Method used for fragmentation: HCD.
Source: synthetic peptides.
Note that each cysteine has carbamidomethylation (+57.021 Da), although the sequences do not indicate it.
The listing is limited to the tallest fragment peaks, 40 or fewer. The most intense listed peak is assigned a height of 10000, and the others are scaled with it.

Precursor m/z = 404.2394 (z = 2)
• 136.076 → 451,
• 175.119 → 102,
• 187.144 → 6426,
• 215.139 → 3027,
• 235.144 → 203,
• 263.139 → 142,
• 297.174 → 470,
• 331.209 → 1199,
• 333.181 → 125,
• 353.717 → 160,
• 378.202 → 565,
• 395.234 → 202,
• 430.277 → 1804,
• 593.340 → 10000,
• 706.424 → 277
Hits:
1) TLYVGVR	99%
Formula: C37H62N10O10
Matched intensity: 100%
Bonds covered: 5 of 6
Fragment ions:
- imm(Y), 136.08
- y1, 175.12
- a2, 187.14
- b2, 215.14
- internal-YV-CO, 235.14
- internal-YV, 263.14
- y5++, 297.17
- y3, 331.21
- y6++, 353.72
- b3, 378.20
- prec-H2O++, 395.23
- y4, 430.28
- y5, 593.34
- y6, 706.42